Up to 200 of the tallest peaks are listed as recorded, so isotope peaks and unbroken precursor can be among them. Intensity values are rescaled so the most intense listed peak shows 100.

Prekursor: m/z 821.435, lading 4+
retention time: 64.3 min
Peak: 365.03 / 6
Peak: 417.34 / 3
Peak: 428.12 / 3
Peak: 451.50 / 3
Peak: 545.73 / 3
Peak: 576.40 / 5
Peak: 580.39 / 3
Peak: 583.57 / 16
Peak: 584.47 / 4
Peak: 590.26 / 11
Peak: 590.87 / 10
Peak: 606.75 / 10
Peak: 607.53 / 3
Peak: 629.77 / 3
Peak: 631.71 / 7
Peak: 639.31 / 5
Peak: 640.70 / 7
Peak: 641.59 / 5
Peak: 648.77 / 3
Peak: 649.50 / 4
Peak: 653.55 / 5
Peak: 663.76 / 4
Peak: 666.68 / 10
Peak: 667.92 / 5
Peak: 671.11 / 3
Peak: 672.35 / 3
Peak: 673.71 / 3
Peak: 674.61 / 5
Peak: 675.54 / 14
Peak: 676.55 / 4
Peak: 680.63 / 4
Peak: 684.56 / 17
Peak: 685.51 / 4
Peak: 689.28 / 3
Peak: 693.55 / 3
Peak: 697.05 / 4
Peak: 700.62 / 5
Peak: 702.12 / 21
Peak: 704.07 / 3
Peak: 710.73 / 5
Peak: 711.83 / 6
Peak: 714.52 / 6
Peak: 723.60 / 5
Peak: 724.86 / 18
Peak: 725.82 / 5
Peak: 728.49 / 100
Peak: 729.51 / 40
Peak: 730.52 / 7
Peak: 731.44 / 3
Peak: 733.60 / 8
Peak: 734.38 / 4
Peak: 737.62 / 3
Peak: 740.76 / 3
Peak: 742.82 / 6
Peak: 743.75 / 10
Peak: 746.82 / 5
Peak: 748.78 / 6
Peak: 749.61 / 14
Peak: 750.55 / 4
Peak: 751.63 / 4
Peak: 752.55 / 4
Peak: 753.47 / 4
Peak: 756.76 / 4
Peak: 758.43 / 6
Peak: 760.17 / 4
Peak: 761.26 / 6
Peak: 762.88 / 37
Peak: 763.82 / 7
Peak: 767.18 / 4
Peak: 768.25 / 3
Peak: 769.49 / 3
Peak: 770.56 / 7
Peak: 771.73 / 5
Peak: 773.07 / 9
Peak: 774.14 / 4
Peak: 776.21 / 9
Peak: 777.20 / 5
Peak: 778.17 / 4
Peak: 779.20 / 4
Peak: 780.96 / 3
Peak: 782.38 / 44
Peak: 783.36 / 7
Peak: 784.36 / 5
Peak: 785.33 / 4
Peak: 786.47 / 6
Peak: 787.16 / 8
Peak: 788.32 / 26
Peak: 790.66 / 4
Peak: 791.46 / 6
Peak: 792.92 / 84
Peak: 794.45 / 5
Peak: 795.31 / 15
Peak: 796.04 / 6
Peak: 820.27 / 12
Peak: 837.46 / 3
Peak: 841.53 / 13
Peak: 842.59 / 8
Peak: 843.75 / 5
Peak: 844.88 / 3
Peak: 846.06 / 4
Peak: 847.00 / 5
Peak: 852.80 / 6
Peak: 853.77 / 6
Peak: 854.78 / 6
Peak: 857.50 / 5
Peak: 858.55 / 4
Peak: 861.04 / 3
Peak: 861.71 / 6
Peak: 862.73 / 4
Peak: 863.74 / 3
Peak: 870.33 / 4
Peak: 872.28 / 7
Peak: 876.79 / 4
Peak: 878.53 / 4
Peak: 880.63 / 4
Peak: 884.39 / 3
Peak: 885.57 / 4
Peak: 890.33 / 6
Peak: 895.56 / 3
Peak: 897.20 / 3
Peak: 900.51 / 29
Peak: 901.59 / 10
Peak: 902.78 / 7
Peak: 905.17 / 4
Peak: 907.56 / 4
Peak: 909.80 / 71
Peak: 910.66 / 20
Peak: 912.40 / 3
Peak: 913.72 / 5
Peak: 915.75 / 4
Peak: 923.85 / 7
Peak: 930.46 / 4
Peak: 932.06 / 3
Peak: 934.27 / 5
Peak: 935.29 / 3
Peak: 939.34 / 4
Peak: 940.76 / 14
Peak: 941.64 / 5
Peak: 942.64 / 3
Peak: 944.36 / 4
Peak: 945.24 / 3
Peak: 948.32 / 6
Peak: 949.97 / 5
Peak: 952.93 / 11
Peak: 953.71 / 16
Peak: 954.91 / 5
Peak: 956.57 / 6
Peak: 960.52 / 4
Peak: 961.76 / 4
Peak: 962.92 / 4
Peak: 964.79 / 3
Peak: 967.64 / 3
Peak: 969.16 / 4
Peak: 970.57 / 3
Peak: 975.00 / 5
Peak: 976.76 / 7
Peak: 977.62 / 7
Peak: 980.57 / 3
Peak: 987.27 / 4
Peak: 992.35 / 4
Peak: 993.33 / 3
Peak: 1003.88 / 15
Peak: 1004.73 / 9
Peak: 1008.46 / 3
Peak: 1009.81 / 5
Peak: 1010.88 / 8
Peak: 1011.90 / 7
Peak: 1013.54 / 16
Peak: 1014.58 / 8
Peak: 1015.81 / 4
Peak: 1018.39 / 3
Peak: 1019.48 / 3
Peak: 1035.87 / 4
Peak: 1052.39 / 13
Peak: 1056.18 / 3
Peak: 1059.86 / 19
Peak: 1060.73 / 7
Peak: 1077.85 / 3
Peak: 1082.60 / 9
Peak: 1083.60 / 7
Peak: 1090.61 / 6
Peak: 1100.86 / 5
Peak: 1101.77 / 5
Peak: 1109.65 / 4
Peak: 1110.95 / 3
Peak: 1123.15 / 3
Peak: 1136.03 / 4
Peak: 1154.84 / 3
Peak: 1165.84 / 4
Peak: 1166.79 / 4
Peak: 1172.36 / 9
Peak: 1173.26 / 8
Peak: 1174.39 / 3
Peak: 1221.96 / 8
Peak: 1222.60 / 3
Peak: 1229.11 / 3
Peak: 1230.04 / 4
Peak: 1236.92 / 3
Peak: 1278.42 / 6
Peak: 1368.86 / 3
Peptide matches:
  MERPSISVIS(+79.97)PTSPGALKDAPQVLPGQLSVK | 95%
Modified residues: phosphorylation on S10; Theoretical neutral mass: 3281.7095 Da; Intensity explained: 30%
Assigned peaks: 583.57 -> y11^2+, 590.26 -> b11-H3PO4^2+, 606.75 -> y18^3+, 684.56 -> b13-H3PO4^2+, 702.12 -> y21^3+, 728.49 -> y7, 729.51 -> y7 13C, 795.31 -> y23^3+, 841.53 -> y8, 842.59 -> y8 13C, 900.51 -> b8, 901.59 -> b8 13C, 909.80 -> y18^2+, 952.93 -> y19^2+, 1003.88 -> y20^2+, 1013.54 -> b9 or b29^3+, 1052.39 -> y21^2+, 1059.86 -> b20^2+, 1082.60 -> b10-H3PO4, 1083.60 -> b10-H3PO4 13C, 1172.36 -> b22^2+, 1221.96 -> b23^2+

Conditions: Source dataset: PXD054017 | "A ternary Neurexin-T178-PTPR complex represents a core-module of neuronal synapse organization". Species in the dataset: Mus musculus and Rattus norvegicus. Sample conditions: material: brain membrane fraction; genotype: NRX3 knockout; treatment: affinity purification with anti-NRX3; method: Orbitrap Elite, CID top10. The proteins underwent trypsin digestion. Note that fragmentation was by CID. Fragment m/z values are accurate only to about 0.5.